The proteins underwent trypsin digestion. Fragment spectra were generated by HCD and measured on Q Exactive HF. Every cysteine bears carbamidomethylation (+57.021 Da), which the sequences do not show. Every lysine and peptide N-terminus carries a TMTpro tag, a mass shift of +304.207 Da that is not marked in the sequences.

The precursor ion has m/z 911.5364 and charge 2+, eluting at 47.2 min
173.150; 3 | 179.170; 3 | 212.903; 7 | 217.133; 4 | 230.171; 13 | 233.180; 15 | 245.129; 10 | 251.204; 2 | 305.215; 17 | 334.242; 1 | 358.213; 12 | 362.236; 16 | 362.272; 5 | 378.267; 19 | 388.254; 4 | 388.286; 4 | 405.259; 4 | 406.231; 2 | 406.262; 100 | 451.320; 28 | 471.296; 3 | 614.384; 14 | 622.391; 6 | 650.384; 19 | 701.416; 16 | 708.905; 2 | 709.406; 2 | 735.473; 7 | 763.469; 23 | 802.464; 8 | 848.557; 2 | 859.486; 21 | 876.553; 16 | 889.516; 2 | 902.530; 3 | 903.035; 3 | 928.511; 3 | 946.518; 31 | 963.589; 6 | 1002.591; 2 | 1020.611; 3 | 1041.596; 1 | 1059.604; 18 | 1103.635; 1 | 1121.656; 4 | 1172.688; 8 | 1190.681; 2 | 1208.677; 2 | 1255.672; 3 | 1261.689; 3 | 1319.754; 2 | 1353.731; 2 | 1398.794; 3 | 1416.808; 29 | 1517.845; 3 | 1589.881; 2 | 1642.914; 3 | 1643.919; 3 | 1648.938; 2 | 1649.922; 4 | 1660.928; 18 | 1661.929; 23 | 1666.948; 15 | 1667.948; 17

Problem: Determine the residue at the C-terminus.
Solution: Lysine (K).

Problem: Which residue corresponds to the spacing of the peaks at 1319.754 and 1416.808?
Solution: The gap is 97.054, which matches proline (P), residue mass 97.053.

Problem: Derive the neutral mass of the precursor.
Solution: The value is 1821.058 Da, the product of (m/z − 1.00728) and 2.

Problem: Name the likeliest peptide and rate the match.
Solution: TPFLLSGTSYK
Confidence: 99%

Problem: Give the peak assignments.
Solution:
- 217.13: int(PF-CO)
- 245.13: int(PF)
- 305.22: tag ion
- 358.21: int(PFL)
- 378.27: a1
- 406.26: b1
- 451.32: y1
- 471.30: int(PFLL)
- 614.38: y2
- 622.39: a3
- 650.38: b3
- 701.42: y3
- 708.91: y10^2
- 709.41: y10^2 M+1
- 735.47: a4
- 763.47: b4
- 802.46: y4
- 848.56: a5
- 859.49: y5
- 876.55: b5
- 902.53: p-H2O^2
- 903.04: p-H2O^2 M+1
- 928.51: y6-H2O
- 946.52: y6
- 963.59: b6
- 1002.59: b7-H2O
- 1020.61: b7
- 1041.60: y7-H2O
- 1059.60: y7
- 1103.64: b8-H2O
- 1121.66: b8
- 1172.69: y8
- 1190.68: b9-H2O
- 1208.68: b9
- 1319.75: y9
- 1353.73: b10-H2O
- 1398.79: y10-H2O
- 1416.81: y10

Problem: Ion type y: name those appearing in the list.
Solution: y1, y2, y3, y4, y5, y6, y7, y8, y9 and y10.

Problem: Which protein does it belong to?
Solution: Trifunctional enzyme subunit beta, mitochondrial (HADHB, P55084), residues 62 to 72.

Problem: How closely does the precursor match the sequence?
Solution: We calculate m/z 911.5339, so the error is +2.7 ppm.